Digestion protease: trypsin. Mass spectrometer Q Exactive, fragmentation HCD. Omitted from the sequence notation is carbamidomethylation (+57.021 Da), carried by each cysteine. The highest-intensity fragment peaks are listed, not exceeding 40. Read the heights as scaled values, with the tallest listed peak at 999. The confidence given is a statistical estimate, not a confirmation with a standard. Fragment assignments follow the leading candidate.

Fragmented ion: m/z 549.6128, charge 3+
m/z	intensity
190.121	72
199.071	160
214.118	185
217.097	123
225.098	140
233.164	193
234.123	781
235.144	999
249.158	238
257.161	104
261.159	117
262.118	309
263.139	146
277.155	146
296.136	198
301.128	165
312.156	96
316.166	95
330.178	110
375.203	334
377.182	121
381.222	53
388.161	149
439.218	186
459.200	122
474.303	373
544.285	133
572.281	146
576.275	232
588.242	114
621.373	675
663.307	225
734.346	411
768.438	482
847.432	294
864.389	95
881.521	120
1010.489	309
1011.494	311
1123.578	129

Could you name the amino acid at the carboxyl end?
Lysine [K].

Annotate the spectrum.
{"439.218": "y3 +YEK", "576.275": "y4 +H", "663.307": "y5 +S", "734.346": "y6 +A", "847.432": "y7 +L", "1010.489": "y8 +Y", "1123.578": "y9 +L", "263.139": "b2 +YV", "377.182": "b3 +N", "235.144": "a2", "296.136": "int ASH", "375.203": "int NFL", "388.161": "int SHY", "459.200": "int ASHY", "1011.494": "y8 iso1"}

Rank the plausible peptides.
YVNFLYLASHYEK
Confidence: very high, 99%
Could also be: none
Likely co-fragmented peptide: ESLFFTVVR, charge 2, m/z 549.30; its peaks: y4 474.303, y5 621.373, y6 768.438, y7 881.521